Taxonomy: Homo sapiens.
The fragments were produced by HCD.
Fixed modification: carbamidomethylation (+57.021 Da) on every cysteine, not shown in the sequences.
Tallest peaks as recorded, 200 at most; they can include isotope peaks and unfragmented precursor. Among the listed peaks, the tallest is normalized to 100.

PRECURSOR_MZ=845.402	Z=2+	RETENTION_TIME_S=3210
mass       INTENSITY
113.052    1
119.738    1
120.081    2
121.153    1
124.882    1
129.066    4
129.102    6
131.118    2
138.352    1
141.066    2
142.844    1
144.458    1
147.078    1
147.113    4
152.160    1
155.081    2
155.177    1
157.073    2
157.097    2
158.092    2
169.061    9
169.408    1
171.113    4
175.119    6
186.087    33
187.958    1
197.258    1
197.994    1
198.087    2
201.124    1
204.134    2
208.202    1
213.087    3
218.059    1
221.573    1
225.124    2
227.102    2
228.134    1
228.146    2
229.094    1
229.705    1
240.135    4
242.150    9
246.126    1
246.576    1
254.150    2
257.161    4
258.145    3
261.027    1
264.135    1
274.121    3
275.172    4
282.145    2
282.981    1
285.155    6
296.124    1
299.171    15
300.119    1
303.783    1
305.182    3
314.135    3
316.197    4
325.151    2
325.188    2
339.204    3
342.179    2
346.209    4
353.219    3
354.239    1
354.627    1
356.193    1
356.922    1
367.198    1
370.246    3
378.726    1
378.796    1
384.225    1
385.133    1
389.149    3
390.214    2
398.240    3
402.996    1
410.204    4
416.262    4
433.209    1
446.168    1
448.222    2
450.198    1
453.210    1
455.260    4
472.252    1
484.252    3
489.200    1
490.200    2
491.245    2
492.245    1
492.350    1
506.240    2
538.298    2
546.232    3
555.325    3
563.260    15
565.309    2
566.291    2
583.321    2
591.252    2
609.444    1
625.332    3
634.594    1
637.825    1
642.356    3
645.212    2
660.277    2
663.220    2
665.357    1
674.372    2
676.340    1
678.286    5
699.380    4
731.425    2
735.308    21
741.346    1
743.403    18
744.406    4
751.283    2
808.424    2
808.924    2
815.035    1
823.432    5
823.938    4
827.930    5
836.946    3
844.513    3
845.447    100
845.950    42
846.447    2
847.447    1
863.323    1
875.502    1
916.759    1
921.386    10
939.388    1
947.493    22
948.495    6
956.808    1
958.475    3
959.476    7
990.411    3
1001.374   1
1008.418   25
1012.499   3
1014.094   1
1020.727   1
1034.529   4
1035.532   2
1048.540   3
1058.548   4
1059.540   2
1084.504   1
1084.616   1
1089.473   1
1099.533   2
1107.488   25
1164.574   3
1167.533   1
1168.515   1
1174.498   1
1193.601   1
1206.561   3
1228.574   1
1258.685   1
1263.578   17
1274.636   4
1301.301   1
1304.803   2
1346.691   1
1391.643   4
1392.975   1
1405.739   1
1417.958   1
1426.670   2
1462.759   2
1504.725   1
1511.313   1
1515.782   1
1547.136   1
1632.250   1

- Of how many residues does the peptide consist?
  Residues: 16.

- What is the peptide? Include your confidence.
  GQLQGVVSWGDGCAQK
Probability: 99%

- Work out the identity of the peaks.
  147.113 y1, 275.172 y2, 346.209 y3, 506.240 y4, 563.260 y5, 678.286 y6, 735.308 y7, 921.386 y8, 1008.418 y9, 1107.488 y10, 1206.561 y11, 1263.578 y12, 1391.643 y13, 1504.725 y14, 186.087 b2, 299.171 b3, 484.252 b5, 583.321 b6, 129.102 y1-18, 257.161 y2-18, 258.145 y2-17, 546.232 y5-17, 660.277 y6-18, 990.411 y9-18, 1089.473 y10-18, 169.061 b2-17, 282.145 b3-17, 410.204 b4-17, 565.309 b6-18, 566.291 b6-17, 665.357 b7-17, 1167.533 b12-17, 158.092 a2, 555.325 a6, 157.097 int(GV), 218.059 int(GC), 242.150 int(QL), 246.126 int(SW-28), 274.121 int(SW), 285.155 int(QGV), 384.225 int(QGVV), 398.240 int(LQGV), 446.168 int(SWGD), 472.252 int(VVSW)

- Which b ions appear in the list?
  b2, b3, b5 and b6.